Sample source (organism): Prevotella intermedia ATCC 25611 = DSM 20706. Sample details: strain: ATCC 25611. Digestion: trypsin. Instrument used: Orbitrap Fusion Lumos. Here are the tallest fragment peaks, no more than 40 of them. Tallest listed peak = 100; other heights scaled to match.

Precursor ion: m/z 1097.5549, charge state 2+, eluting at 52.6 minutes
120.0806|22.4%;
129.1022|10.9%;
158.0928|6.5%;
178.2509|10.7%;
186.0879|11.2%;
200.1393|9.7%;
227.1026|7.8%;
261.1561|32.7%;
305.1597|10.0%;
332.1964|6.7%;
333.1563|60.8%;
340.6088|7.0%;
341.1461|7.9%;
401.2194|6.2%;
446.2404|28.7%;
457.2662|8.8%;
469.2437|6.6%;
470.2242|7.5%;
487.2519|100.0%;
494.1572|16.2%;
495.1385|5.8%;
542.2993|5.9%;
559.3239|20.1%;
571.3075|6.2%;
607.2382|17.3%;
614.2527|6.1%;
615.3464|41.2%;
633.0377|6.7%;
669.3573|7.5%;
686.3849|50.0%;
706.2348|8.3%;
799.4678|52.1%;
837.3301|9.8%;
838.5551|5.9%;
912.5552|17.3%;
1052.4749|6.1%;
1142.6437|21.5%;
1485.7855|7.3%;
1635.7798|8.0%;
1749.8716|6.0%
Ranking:
  NAFLLC[Trioxidation]DNLTEIIAKPENK | fairly confident
Precursor mass error: -1.6 ppm
Intensity explained: 85%
Bond coverage: 11 of 18
Measured neutral mass: 2193.095 Da
Order taken from the database: N1-A2, C6-L9, T10-E11, P16-E17, N18-K19
Interpreted peaks: 120.0806 (F immonium); 129.1022 (y1-H2O); 158.0928 (a2); 186.0879 (b2); 200.1393 (internal-AK); 227.1026 (internal-PE); 261.1561 (y2); 305.1597 (a3); 332.1964 (internal-AFL); 333.1563 (b3); 341.1461 (internal-PEN); 446.2404 (b4); 457.2662 (internal-LTEI); 469.2437 (y4-H2O); 470.2242 (y4-NH3); 487.2519 (y4); 494.1572 (internal-LC[Trioxidation]DN); 542.2993 (b5-NH3); 559.3239 (b5); 615.3464 (y5); 669.3573 (y6-NH3); 686.3849 (y6); 799.4678 (y7); 912.5552 (y8); 1052.4749 (b9); 1142.6437 (y10); 1635.7798 (y14)